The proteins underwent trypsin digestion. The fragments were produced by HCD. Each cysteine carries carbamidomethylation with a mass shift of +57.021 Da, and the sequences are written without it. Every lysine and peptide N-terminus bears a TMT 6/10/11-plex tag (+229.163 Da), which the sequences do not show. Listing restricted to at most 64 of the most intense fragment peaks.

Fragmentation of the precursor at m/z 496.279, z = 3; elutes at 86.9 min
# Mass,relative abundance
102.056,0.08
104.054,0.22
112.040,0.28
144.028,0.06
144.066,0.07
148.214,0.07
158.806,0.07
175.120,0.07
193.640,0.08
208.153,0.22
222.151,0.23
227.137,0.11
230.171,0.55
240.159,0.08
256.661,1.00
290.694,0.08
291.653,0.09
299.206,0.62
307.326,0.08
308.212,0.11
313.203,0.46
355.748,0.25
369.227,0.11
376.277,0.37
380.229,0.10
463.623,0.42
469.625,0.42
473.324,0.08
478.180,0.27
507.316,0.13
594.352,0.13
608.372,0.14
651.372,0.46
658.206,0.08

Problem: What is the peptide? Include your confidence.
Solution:
  RGS(+79.97)LLGSMK | 99%

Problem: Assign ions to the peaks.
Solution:
256.66: b(3)-H3PO4^2
230.17: tag ion
313.20: b(4)-H3PO4^2
651.37: y(4)
463.62: precursor-H3PO4^3
376.28: y(1)
222.15: b(2)^2
104.05: Imm-M
594.35: y(3)
507.32: y(2)
193.64: b(1)^2

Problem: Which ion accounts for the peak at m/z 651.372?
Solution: The peak at m/z 651.372 is the ion y(4), which here means the last 4 residues (GSMK), charge 1+.

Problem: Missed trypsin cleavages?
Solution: Count: 1. Location: after R1.

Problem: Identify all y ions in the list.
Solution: y1, y2, y3 and y4.